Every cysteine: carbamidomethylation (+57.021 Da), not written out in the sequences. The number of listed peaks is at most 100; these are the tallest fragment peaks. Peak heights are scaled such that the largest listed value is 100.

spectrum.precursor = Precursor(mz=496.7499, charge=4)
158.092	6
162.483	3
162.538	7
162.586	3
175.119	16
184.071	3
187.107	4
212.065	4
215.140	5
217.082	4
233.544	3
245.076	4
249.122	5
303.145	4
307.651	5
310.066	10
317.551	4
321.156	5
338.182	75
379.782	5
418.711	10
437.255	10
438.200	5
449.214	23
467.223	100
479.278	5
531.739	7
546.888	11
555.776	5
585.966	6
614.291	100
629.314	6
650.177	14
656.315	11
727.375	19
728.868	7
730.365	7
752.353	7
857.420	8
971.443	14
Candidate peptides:
  NNDALKQTKDELFEYR (0.99)
Molecular formula: C86H134N24O30; Theoretical neutral mass: 1982.9698 Da; Mass error: +0.4 ppm; Matched intensity: 75%; Bonds covered: 8 of 15; Source protein: Low molecular weight neuronal intermediate filament (neff1, A0A6P6MXY0); Location: 302-317; Neutral mass: 1982.970 Da
Peak annotations:
mz,ion
158.092,y1-NH3
175.119,y1
212.065,b2-NH3
217.082,int DE-CO
245.076,int DE
307.651,y4^2
321.156,y2-NH3
338.182,y2
449.214,y3-H2O
467.223,y3
555.776,b10-H2O^2
585.966,y14^3
614.291,y4
629.314,b11^2
656.315,y10-NH3^2
727.375,y5
728.868,y11^2
971.443,y7

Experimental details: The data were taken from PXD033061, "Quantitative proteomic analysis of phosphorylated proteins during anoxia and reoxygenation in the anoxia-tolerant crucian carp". Origin (species): Carassius carassius. Sample details: material: brain; extract: phosphopeptides (TiO2 enrichment). Digested with trypsin. Measured on Q Exactive.